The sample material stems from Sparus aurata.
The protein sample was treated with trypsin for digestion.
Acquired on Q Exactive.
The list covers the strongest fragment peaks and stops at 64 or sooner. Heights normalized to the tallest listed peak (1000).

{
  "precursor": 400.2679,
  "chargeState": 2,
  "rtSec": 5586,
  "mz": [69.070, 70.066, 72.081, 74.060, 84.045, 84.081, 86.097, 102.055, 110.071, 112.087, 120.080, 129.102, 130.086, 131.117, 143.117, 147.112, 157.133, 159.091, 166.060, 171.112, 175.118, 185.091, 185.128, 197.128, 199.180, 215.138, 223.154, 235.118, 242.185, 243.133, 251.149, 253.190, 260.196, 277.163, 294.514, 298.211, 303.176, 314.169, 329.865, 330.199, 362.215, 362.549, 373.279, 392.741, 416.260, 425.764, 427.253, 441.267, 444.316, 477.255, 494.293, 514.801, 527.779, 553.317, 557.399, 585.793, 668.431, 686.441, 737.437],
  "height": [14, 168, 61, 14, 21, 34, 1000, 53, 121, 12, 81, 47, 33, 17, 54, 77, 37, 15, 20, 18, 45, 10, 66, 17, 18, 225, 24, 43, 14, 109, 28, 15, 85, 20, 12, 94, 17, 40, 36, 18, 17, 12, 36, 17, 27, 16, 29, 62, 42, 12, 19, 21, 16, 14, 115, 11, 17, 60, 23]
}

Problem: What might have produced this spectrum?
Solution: IELAILK - 0.98

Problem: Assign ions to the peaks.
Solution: imm. E-H2O at 84.045; imm. K-NH3 at 84.081; imm. L/I at 86.097; imm. E at 102.055; y1-H2O at 129.102; y1-NH3 at 130.086; y1 at 147.112; int. LA-CO at 157.133; int. LA at 185.128; a2 at 215.138; y2-H2O at 242.185; b2 at 243.133; y2 at 260.196; int. LAI at 298.211; int. ELA at 314.169; y3 at 373.279; b4 at 427.253; y4 at 444.316; y5 at 557.399; y6-H2O at 668.431; y6 at 686.441

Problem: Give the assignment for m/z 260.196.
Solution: You are looking at y2 at m/z 260.196, which corresponds to the last 2 residues (LK), charge 1+.